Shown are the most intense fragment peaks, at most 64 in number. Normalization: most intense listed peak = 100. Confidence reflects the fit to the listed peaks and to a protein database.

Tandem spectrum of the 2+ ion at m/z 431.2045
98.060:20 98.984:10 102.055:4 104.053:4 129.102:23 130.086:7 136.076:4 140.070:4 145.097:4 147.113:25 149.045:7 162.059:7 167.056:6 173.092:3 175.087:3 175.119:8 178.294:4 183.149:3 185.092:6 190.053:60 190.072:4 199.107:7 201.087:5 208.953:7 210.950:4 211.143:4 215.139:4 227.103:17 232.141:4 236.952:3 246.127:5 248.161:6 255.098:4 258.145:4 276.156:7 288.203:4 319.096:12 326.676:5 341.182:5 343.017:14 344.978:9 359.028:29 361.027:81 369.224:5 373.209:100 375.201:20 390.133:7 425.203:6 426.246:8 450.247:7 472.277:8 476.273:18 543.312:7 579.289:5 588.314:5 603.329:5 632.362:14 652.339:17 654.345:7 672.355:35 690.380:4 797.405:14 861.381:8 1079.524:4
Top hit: (+42.01)-M(+15.99)EAVPEK, 99%
Elemental formula: C36H60N8O14S
Error: -0.6 ppm
Share of listed intensity explained: 43%
Bond coverage: 6 of 6
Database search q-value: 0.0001
Protein: Large ribosomal subunit protein uL30 (Rpl7, P14148)
Taxon: Mus musculus
Precursor neutral mass: 860.394 Da
Residues whose order the peaks leave open: none
Assigned peaks: 102.06: immonium E, 104.05: immonium M, 129.10: y1-H2O, 130.09: y1-NH3, 147.11: y1, 162.06: a1, 190.05: b1, 255.10: b2-CH4SO, 258.15: y2-H2O, 276.16: y2, 319.10: b2, 373.21: y3, 390.13: b3, 425.20: b4-CH4SO, 472.28: y4, 543.31: y5, 654.35: y6-H2O, 672.36: y6

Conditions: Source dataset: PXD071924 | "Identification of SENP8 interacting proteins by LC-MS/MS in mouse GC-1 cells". Taxon: Mus musculus. Conditions of this sample: strain: GC-1 spermatogonial cell line; material: cell lysate; extract: anti-Flag immunoprecipitation, in-gel digest. Cleavage enzyme: trypsin. The measurements were made on Orbitrap Fusion Lumos. Fragment peaks have been charge-reduced to 1+ wherever their charge could be determined.